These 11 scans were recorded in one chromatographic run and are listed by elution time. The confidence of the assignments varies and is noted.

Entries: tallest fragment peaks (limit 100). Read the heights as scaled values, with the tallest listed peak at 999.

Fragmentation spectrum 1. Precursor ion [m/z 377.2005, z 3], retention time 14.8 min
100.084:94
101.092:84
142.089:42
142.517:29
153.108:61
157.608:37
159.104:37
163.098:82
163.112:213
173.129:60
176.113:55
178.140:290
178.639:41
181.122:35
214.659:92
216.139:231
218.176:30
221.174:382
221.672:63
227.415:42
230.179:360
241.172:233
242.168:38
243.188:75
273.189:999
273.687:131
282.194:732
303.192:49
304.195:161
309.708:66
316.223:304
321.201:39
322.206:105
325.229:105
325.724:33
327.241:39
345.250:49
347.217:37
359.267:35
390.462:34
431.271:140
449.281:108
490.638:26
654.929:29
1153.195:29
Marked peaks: none
Sequence: none found

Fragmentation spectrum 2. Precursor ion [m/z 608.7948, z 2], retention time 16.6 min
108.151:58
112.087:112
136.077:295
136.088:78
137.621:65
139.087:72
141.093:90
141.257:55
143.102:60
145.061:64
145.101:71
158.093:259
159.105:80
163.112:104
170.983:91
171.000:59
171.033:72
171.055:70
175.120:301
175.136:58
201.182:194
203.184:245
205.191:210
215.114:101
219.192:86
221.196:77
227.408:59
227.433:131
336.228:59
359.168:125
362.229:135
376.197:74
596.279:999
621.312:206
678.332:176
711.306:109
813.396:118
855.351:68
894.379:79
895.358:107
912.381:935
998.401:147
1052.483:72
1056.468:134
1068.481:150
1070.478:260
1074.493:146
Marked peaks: [(175.120, "y1 +R"), (376.197, "y4 +GSG"), (596.279, "y6 +GY"), (711.306, "y7 +D"), (855.351, "y9 +GS"), (362.229, "b1 +(+304.21)-G"), (621.312, "b4 +GSD"), (678.332, "b5 +G"), (158.093, "y1-NH3"), (215.114, "y2-NH3"), (359.168, "y4-NH3"), (112.087, "immonium R-NH3"), (136.077, "immonium Y")]
Sequence: (+304.21)-GGSDGYGSGR
Certainty: highly likely, 85%
Also possible: none of these - less likely, 15%
Modifications: an iTRAQ 8-plex tag on the N-terminus | Elemental formula: C42[13C]7H77N16[15N]O19 | Intensity explained: 40% | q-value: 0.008 | Stretches of unproven order: G2-S3, G7-G9

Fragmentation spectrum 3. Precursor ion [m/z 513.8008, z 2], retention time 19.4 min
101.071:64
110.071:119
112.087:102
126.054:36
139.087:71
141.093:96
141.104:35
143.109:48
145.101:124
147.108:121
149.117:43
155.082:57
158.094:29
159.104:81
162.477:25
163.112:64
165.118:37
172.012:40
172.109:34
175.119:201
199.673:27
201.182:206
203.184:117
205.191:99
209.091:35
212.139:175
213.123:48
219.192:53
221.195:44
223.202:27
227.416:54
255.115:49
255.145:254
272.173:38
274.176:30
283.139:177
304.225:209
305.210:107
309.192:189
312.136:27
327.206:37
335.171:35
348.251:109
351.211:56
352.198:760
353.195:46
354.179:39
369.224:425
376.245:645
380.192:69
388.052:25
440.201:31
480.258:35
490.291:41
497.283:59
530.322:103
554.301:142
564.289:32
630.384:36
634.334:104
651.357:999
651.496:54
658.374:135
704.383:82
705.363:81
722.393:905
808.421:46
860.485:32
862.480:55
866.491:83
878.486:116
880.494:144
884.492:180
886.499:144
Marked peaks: [(175.119, "y1 +R"), (272.173, "y2 +P"), (369.224, "y3 +P"), (497.283, "y4 +Q"), (554.301, "y5 +G"), (651.357, "y6 +P"), (376.245, "b1 +(+304.21)-A"), (530.322, "b3 +PG"), (658.374, "b4 +Q"), (158.094, "y1-NH3"), (255.145, "y2-NH3"), (351.211, "y3-H2O"), (352.198, "y3-NH3"), (480.258, "y4-NH3"), (634.334, "y6-NH3"), (348.251, "a1"), (630.384, "a4"), (155.082, "internal PG"), (283.139, "internal PGQ"), (380.192, "internal PGQP"), (101.071, "immonium Q"), (112.087, "immonium R-NH3"), (305.210, "intact tag")]
Sequence: (+304.21)-APGQPPR
Certainty: highly likely, 95%
Modifications: an iTRAQ 8-plex tag on the N-terminus | Elemental formula: C38[13C]7H75N14[15N]O12 | Intensity explained: 51% | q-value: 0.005 | Stretches of unproven order: none

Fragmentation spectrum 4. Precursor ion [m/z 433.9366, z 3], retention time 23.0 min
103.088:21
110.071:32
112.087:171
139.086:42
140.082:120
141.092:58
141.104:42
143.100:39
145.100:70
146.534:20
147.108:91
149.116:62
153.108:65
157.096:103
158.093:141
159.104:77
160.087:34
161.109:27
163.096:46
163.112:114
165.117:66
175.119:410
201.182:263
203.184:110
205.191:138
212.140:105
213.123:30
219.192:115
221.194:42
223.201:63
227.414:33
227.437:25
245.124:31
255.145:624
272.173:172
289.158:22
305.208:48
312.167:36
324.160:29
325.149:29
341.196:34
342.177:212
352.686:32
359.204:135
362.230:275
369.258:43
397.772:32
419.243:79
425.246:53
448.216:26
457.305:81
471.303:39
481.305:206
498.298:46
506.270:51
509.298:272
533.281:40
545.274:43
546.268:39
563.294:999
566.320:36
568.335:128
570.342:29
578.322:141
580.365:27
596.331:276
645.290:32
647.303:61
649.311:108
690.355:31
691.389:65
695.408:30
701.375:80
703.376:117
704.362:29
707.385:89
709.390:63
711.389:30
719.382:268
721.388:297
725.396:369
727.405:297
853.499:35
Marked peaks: none
Sequence: no reliable match

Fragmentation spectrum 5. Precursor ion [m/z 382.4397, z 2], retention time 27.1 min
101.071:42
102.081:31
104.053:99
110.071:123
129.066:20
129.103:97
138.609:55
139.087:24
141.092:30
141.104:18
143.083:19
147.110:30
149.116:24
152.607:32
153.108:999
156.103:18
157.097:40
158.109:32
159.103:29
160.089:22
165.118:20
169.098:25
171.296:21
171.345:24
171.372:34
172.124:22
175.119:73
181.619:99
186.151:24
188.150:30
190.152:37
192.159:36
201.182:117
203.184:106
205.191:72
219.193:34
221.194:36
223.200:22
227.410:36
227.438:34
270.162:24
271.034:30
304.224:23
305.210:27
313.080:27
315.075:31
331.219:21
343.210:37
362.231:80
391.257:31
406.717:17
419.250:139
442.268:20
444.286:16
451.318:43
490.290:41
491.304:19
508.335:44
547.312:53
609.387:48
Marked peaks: none
Sequence: unassigned

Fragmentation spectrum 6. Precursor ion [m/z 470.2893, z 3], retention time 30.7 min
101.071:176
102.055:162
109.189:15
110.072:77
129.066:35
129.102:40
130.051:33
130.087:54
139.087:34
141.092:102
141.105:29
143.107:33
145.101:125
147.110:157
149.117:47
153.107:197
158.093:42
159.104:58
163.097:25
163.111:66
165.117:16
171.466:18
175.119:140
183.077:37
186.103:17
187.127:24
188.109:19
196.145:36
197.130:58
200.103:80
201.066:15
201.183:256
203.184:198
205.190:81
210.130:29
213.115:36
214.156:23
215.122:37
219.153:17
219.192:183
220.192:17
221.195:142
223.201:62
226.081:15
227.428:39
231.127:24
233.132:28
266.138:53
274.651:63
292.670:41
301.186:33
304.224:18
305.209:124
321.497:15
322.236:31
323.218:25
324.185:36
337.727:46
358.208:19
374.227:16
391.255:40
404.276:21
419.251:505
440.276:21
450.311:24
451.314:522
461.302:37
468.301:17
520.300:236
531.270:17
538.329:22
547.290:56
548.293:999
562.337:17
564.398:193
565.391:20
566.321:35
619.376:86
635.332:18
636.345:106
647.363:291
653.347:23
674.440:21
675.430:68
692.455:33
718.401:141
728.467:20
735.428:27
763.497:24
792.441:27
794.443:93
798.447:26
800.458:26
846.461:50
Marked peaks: [(451.314, "y1 +K(+304.21)"), (564.398, "y2 +I"), (419.251, "b1 +(+304.21)-N"), (548.293, "b2 +E"), (531.270, "b2-NH3"), (391.255, "a1"), (520.300, "a2"), (102.055, "immonium E"), (305.209, "intact tag")]
Sequence: (+304.21)-NESPLIK(+304.21)
Certainty: more likely than not, 70%
Also possible: none of these - less likely, 30%

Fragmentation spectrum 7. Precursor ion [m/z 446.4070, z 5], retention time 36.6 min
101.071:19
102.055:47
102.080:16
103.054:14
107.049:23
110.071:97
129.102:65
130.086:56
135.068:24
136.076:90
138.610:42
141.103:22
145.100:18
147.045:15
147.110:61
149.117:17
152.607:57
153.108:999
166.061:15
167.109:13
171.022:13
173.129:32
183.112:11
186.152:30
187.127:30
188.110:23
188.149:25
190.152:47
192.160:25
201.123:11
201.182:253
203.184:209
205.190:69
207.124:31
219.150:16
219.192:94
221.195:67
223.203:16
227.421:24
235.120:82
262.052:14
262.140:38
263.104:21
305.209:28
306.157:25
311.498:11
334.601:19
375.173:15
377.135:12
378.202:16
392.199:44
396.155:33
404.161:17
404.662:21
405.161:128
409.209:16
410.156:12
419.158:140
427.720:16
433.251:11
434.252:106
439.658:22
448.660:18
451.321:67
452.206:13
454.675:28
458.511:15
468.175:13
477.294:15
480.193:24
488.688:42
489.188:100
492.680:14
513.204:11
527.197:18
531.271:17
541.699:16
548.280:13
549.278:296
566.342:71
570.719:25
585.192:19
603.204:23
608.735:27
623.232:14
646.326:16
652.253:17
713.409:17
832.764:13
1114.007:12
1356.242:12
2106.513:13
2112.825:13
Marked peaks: none
Sequence: no peptide assigned

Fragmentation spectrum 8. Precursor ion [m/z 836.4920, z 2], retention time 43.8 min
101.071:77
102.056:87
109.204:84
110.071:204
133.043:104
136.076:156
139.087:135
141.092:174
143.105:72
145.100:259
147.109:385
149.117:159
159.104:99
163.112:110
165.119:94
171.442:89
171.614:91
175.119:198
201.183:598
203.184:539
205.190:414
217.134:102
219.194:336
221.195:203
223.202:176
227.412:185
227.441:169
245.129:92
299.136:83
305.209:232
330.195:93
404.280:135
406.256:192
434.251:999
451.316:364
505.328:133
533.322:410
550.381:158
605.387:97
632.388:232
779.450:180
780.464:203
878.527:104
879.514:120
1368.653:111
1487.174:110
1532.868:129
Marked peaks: [(451.316, "y1 +K(+304.21)"), (550.381, "y2 +V"), (434.251, "b1 +(+304.21)-E"), (533.322, "b2 +V"), (632.388, "b3 +V"), (779.450, "b4 +F"), (878.527, "b5 +V"), (406.256, "a1"), (505.328, "a2"), (102.056, "immonium E"), (305.209, "intact tag")]
Sequence: (+304.21)-EVVFVEDVK(+304.21)
Certainty: highly likely, 90%
Modifications: an iTRAQ 8-plex tag on the N-terminus and an iTRAQ 8-plex tag on K9 | Elemental formula: C63[13C]14H126N16[15N]2O22 | Intensity explained: 33% | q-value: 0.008 | Stretches of unproven order: E6-D7

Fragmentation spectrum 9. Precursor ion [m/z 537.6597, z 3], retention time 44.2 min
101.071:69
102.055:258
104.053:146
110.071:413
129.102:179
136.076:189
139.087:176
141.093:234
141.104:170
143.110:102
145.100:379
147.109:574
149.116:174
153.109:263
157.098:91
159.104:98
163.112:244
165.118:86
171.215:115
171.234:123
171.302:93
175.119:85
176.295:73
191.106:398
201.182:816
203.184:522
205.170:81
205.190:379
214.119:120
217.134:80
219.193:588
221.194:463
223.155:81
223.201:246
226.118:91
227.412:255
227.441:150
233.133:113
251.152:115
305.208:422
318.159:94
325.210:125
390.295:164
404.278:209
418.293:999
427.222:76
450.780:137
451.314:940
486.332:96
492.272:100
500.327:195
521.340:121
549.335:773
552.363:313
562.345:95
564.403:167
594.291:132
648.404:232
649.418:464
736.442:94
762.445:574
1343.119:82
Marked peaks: [(451.314, "y1 +K(+304.21)"), (552.363, "y2 +T"), (649.418, "y3 +P"), (325.210, "y3^2"), (736.442, "y4 +S"), (418.293, "b1 +(+304.21)-L"), (549.335, "b2 +M"), (648.404, "b3 +V"), (762.445, "b4 +N"), (390.295, "a1"), (521.340, "a2"), (104.053, "immonium M")]
Sequence: (+304.21)-LMVNLSPTK(+304.21)
Certainty: almost certain, 98%
Modifications: an iTRAQ 8-plex tag on the N-terminus and an iTRAQ 8-plex tag on K9 | Elemental formula: C58[13C]14H127N17[15N]2O19S | Intensity explained: 32% | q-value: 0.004 | Stretches of unproven order: none

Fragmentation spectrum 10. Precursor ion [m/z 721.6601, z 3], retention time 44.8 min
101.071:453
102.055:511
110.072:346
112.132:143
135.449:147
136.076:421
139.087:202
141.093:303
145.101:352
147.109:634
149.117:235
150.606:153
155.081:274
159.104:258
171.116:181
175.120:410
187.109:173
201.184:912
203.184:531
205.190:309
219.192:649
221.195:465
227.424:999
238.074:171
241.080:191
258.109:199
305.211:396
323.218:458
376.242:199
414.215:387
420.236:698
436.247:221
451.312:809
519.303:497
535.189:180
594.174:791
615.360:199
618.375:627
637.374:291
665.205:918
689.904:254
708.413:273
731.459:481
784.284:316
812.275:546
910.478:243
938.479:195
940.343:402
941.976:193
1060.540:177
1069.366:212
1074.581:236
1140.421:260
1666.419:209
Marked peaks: none
Sequence: unassigned

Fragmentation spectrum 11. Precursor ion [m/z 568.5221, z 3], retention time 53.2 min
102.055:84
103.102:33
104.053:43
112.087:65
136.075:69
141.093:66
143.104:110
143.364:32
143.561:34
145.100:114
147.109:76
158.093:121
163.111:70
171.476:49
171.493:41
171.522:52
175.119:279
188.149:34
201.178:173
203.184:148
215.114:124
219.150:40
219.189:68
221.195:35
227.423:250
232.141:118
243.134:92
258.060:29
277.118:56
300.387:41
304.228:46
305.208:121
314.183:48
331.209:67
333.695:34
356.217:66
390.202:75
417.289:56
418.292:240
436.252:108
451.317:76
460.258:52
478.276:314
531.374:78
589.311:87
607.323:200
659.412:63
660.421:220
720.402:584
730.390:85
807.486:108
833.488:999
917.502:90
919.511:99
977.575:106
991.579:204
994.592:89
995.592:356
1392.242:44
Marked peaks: none
Sequence: no confident match

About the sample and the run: The sample material stems from Capra hircus. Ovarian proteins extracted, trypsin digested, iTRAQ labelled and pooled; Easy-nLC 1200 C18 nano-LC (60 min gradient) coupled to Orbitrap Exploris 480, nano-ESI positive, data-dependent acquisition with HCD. Conditions of this sample: strain: Anhui white goat; material: ovary; itraq mix: prepubertal and pubertal ovaries. Proteins were cut into peptides with trypsin.